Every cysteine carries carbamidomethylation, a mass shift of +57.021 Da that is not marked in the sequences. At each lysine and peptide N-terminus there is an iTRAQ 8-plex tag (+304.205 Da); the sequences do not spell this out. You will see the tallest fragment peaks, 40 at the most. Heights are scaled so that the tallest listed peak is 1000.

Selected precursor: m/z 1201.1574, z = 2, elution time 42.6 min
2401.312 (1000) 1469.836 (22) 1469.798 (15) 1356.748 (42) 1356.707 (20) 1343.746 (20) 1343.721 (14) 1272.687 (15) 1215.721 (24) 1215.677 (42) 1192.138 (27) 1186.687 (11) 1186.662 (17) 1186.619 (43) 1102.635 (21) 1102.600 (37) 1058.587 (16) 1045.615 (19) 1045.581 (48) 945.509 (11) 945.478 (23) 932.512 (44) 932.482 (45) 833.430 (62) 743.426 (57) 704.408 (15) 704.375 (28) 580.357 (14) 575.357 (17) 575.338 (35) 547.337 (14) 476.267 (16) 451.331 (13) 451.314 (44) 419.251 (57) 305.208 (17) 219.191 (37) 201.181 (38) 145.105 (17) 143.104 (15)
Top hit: NGVEEVLGLGALSDYEK (prob. 99%)
Mods: only the fixed ones
Chemical formula: C92[13C]14H173N25[15N]2O35
Calculated monoisotopic mass: 2400.2998 Da
Explained intensity: 34%
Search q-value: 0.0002
Observed mass: 2400.300 Da
Order taken from the database: S13-D14
Fragment assignments: 451.31 [y1] | 580.36 [y2] | 743.43 [y3] | 945.48 [y5] | 1058.59 [y6] | 1186.62 [y8] | 1356.75 [y10] | 1469.80 [y11] | 419.25 [b1] | 476.27 [b2] | 575.34 [b3] | 704.38 [b4] | 833.43 [b5] | 932.51 [b6] | 1045.58 [b7] | 1102.60 [b8] | 1215.68 [b9] | 1272.69 [b10] | 1343.75 [b11] | 547.34 [a3] | 1192.14 [p-H2O²⁺]

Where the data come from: The sample derives from Arachis hypogaea. The sample: run type: fraction series; material: shell; extract: high-pH reversed-phase peptide fraction; itraq channels: mixed treatment conditions. Protein digestion was performed with trypsin. Instrument | TripleTOF 5600.